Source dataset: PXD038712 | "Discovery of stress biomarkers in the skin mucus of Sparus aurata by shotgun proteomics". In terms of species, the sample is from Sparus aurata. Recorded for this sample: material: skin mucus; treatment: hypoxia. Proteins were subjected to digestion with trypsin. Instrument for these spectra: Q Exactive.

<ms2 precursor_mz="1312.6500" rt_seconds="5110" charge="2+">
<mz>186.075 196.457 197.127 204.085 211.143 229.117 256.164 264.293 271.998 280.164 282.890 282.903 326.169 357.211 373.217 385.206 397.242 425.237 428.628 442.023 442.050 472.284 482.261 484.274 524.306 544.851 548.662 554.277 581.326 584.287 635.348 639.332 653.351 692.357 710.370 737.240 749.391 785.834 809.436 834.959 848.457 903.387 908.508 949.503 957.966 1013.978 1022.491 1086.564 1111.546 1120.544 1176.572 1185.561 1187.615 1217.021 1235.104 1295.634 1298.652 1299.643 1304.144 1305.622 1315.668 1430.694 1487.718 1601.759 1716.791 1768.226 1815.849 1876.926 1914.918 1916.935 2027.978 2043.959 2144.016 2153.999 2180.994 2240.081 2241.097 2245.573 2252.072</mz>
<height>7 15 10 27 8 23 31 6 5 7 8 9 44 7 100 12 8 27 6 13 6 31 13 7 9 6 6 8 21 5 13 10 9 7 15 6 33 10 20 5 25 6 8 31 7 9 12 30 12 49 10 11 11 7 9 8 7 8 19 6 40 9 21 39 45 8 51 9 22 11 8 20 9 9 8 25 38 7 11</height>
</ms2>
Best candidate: GVVEPVEVVDNGDQTHTVNYVPTR
Posterior probability: 0.99
Mods: none
Chemical formula: C113H178N32O40
Precursor error: -0.9 ppm
Backbone bonds with an ion: 19 of 23
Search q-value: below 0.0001
From protein: Filamin A (flna, A0A671TIY6)
Protein positions: 1484-1507
Protein's organism: Sparus aurata
What each peak is: 373.217: y_3, 472.284: y_4, 635.348: y_5, 749.391: y_6, 848.457: y_7, 949.503: y_8, 1086.564: y_9, 1187.615: y_10, 1315.668: y_11, 1430.694: y_12, 1487.718: y_13, 1601.759: y_14, 1716.791: y_15, 1815.849: y_16, 1914.918: y_17, 957.966: y_17(2+), 2043.959: y_18, 1022.491: y_18(2+), 2240.081: y_20, 1120.544: y_20(2+), 256.164: b_3, 385.206: b_4, 482.261: b_5, 581.326: b_6, 710.370: b_7, 809.436: b_8, 908.508: b_9, 2252.072: b_21, 1298.652: y_11-NH3, 1013.978: y_18-NH3(2+), 1111.546: y_20-H2O(2+), 692.357: b_7-H2O, 357.211: a_4, 197.127: int(PV), 229.117: int(VE), 326.169: int(VEP), 425.237: int(VVEP), 524.306: int(PVEVV), 639.332: int(PVEVVD), 2241.097: y_20 13C